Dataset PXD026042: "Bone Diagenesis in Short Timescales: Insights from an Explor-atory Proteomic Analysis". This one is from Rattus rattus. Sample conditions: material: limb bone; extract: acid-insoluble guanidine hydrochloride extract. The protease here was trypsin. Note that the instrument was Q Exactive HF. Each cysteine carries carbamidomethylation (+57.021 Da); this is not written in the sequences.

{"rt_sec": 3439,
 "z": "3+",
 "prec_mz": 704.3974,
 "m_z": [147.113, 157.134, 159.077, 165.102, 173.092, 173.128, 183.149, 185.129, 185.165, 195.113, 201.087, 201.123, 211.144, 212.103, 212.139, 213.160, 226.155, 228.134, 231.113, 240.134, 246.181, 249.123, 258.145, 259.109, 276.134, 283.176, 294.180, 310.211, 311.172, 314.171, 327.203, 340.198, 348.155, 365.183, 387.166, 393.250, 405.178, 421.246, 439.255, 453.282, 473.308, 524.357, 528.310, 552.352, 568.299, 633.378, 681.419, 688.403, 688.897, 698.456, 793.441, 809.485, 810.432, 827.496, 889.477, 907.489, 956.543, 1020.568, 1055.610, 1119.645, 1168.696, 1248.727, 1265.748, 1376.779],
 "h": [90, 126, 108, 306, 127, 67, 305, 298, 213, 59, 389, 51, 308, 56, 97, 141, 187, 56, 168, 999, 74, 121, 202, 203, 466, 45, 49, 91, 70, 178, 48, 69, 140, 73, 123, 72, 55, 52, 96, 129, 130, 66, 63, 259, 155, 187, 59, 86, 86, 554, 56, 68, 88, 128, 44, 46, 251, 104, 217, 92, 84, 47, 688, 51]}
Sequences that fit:
  GTVLAEFQPLVEEPKNLVK - very strong
Intensity explained: 81%
Cleavages seen: 11 of 18
Measured neutral mass: 2110.170 Da
Termini: one end was not made by the enzyme
Residues the ladder does not order: G1-T2, L4-Q8, P14-K15, N16-L17
Annotated peaks: 147.11 y1; 157.13 LA-CO internal; 159.08 b2; 173.09 AE-CO internal; 173.13 TV-CO internal; 183.15 PL-CO internal; 185.13 LA internal; 185.17 VL-CO internal; 201.09 AE internal; 201.12 TV internal; 211.14 PL internal; 213.16 VL internal; 226.16 PK internal; 228.13 NL internal; 240.13 b3-H2O; 246.18 y2; 258.15 b3; 276.13 FQ internal; 310.21 PLV internal; 314.17 LAE internal; 327.20 NLV internal; 340.20 PKN internal; 348.16 AEF internal; 387.17 EFQ-H2O internal; 405.18 EFQ internal; 439.26 PLVE internal; 453.28 PKNL internal; 473.31 y4; 528.31 y9(2+); 552.35 PKNLV internal; 568.30 PLVEE internal; 633.38 y11(2+); 688.40 y12-H2O(2+); 688.90 y12-NH3(2+); 698.46 y6; 809.49 y7-H2O; 827.50 y7; 956.54 y8; 1055.61 y9; 1168.70 y10; 1248.73 y11-NH3; 1265.75 y11; 1376.78 y12-NH3